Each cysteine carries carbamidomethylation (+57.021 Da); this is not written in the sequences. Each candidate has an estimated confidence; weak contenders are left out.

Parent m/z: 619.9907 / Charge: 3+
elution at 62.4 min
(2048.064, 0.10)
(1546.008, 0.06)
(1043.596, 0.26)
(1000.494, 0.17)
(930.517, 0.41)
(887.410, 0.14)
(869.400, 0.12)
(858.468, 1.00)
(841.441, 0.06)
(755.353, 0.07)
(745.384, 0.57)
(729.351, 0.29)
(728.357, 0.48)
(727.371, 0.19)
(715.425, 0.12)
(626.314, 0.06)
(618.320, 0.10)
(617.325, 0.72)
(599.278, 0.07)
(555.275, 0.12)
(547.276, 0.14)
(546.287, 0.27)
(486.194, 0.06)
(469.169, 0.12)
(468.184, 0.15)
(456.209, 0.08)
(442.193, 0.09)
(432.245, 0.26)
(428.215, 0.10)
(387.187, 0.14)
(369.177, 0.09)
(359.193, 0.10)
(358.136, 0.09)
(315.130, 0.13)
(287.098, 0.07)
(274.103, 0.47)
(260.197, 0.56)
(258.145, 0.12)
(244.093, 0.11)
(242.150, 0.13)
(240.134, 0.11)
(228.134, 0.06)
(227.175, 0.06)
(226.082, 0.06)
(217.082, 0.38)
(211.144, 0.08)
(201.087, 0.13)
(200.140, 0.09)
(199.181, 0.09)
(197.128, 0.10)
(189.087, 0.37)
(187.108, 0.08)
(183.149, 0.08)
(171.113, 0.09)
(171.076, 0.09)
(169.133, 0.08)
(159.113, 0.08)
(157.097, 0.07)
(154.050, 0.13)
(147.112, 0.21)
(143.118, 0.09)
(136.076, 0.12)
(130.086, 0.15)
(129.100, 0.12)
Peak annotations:
y8: 858.468
y6: 617.325
y7: 745.384
y2: 260.197
y7-NH3: 728.357
b3: 274.103
b2: 217.082
a2: 189.087
y5: 546.287
y4: 432.245
y1: 147.112
y7-H2O: 727.371
b10: 1000.494
y1-NH3: 130.086
b9: 887.410
b4: 387.187
internal-AEN: 315.130
internal-AE: 201.087
internal-LQ: 242.150
b6-H2O: 555.275
b9-H2O: 869.400
internal-GLS: 258.145
internal-GLS-H2O: 240.134
internal-EN: 244.093
internal-AENI: 428.215
a4: 359.193
internal-NI-CO: 200.140
internal-GL-CO: 143.118
internal-IL-CO: 199.181
internal-ANGD: 358.136
b4-H2O: 369.177
internal-GL: 171.113
internal-SV-CO: 159.113
internal-SV: 187.108
b5-H2O: 456.209
internal-NGD: 287.098
b8-H2O: 755.353
internal-EN-H2O: 226.082
b7-H2O: 626.314
internal-IL: 227.175
internal-NI: 228.134
y8-NH3: 841.441
Leading candidate: SEGLSVAENILQANGDIK
Match confidence: 99%
PTMs: none
Calculated mass: 1856.9480 Da
Mass error: +1.2 ppm
Intensity explained: 75%
Bond coverage: 11 of 17
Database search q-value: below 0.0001
Precursor neutral mass: 1856.950 Da

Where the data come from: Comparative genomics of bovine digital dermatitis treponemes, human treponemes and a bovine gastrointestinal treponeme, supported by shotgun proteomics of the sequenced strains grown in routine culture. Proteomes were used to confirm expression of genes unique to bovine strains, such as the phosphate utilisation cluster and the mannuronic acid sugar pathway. Recorded for this sample: organism: Treponema phagedenis; material: cell pellet. For digestion, trypsin was used. Recorded on Q Exactive.